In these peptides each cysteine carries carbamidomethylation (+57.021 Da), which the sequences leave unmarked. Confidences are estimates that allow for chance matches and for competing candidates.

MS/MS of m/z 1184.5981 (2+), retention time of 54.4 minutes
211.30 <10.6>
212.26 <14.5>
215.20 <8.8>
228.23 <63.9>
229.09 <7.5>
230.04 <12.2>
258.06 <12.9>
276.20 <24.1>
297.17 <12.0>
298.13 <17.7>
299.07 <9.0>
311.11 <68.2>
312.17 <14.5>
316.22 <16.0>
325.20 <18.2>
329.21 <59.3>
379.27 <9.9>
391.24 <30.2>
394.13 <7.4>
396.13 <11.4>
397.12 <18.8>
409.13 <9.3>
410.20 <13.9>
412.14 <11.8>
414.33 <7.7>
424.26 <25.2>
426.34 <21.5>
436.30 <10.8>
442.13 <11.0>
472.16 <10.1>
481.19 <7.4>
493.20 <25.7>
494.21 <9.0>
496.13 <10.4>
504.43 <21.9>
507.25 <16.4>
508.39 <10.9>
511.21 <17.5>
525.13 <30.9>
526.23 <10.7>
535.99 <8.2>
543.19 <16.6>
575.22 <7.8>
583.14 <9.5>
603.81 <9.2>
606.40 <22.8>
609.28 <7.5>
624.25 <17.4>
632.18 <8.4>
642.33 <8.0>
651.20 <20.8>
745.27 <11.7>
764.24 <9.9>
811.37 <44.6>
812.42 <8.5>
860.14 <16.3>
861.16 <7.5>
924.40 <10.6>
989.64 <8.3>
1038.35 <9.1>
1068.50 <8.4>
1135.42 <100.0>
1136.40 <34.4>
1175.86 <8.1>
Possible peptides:
1. VQTITVGTGTQFPNICFIDEK: very strong
Elemental formula: C105H166N26O34S
Explained intensity: 55%
Backbone bonds with an ion: 13 of 20
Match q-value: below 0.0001
Observed mass: 2367.182 Da
Residues the ladder does not order: V1-Q2, G7-F12, E20-K21
Interpreted peaks:
228.23: b2
276.20: y2
311.11: b3-18
329.21: b3
391.24: y3
414.33: a4
424.26: b4-18
442.13: b4
504.43: y4
525.13: b5-18
543.19: b5
624.25: b6-18
642.33: b6
651.20: y5
811.37: y6
812.42: y6 isotope
924.40: y7
1038.35: y8
1068.50: b11-18
1135.42: y9
1136.40: y9 isotope
1175.86: prec-18^2+

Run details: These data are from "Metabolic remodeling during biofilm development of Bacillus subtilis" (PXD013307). Taxon: Bacillus subtilis subsp. subtilis NCIB 3610 = ATCC 6051 = DSM 10. The digestion used trypsin. For these spectra the fragmentation method was HCD. Fragment m/z values are accurate only to about 0.5.